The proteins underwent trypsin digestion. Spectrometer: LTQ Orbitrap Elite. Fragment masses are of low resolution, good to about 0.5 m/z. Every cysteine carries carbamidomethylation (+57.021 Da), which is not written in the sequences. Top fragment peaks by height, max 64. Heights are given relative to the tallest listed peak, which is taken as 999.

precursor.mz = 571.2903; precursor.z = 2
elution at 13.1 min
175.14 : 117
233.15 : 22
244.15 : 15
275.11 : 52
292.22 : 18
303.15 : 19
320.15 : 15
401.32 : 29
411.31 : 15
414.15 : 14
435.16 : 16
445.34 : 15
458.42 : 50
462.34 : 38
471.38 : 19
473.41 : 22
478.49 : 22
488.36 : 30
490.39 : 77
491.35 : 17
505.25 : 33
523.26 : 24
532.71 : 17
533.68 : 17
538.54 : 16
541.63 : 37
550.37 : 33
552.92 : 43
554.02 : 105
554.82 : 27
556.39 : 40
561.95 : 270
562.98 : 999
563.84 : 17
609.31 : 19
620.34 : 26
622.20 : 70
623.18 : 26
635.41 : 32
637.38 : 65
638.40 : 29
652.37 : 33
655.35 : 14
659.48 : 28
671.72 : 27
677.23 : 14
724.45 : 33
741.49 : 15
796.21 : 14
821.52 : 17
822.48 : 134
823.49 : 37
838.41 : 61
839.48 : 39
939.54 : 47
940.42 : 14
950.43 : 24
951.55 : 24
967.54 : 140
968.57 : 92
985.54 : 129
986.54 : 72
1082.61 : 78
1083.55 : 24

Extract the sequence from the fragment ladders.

Precursor m/z 571.2903 at 2+ works out to 1140.566 Da neutral mass.

From the C-terminus, the y series, with water plus one proton (19.018) as its origin:
y1 175.14: +156.12 = R
y? 505.25: +330.11 = a stretch of undetermined residues
y? 652.37: +147.12 = F
y? 822.48: +170.11 = a gap that could be A + V, or G + L/I
y? 985.54: +163.06 = Y
Beyond the last y ion, up to the whole peptide (MH+): 156.03 = R

b ladder, starting at 1.007 for a proton, read from the N-terminus:
b? 490.39: +489.38 = a stretch of undetermined residues
b? 637.38: +146.99 = F
b? 724.45: +87.07 = S
b? 838.41: +113.96 = N
b? 967.54: +129.13 = E
What is left from the last b ion to MH+ less water: 156.02 = R

Partial sequence: RY(170.11 Da)FSNER.

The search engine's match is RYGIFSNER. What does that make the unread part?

The gap of 170.11 is GI, calculated 170.106.
Its calculated mass is 1140.568 Da, and the precursor gives 1140.566.

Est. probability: 0.99
Fragment matches: b8+ (967.54) | y7+ (822.48) | y8+ (985.54) | y1+ (175.14) | b8+ iso1 (968.57) | b4+ (490.39) | y8+ iso1 (986.54) | b5+ (637.38) | b7+ (838.41) | a8+ (939.54) | b7+ iso1 (839.48) | a4+ (462.34) | y7+ iso1 (823.49) | y4+ (505.25) | y5+ (652.37) | b6+ (724.45) | y5-NH3+ (635.41) | y4-NH3+ (488.36) | y3-NH3+ (401.32) | b5+ iso1 (638.40) | b5-NH3+ (620.34) | b8-NH3+ (950.43) | b4-NH3+ (473.41) | b4+ iso1 (491.35)